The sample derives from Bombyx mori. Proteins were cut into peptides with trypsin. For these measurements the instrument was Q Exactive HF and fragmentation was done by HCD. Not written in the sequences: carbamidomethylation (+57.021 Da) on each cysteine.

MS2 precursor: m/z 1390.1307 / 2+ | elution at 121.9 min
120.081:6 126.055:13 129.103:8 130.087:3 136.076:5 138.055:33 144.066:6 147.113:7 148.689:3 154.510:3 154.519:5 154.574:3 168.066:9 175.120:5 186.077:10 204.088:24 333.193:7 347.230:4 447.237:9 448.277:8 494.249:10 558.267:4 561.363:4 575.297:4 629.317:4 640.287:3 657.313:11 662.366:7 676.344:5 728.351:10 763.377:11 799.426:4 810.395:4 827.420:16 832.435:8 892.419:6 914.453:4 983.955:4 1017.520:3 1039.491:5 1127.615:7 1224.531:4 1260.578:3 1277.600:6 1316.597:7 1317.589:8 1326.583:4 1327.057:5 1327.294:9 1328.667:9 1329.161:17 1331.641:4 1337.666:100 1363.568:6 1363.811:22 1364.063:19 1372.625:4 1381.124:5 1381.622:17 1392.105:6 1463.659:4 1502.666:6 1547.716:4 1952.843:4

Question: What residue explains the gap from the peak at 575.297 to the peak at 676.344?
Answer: Peak-to-peak difference 101.047; matches threonine (T), residue mass 101.048.

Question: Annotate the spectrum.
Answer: y1 +K = 147.113, y2 +W = 333.193, y3 +N = 447.237, y4 +Q = 575.297, y5 +T = 676.344, y6 +S = 763.377, y7 +E = 892.419, y8 +F = 1039.491, y11 +GGY = 1316.597, y13 +GE = 1502.666, y17 = 1952.843, b4 = 494.249, b5 +Y = 657.313, b6 +A = 728.351, b7 +V = 827.420, b8 +S = 914.453, b11 +SFE = 1277.600, b13 +GE = 1463.659, y1-H2O = 129.103, y1-NH3 = 130.087, y4-NH3 = 558.267, b5-NH3 = 640.287, b7-NH3 = 810.395, b11-NH3 = 1260.578, b12-NH3 = 1317.589, a5 = 629.317, a7 = 799.426, precursor-H2O++ = 1381.124, precursor-NH3++ = 1381.622, imm(F) = 120.081, imm(Y) = 136.076

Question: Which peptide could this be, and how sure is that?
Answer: KNNHYAVSSFEGEGGYFESTQNWK
Confidence: 99%

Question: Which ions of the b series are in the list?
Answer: b4, b5, b6, b7, b8, b11 and b13.

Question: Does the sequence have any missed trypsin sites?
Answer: The missed-cleavage count is 1, with no cut after K1.

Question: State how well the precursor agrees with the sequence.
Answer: The calculated m/z comes out at 1390.1228, for an error of +5.7 ppm.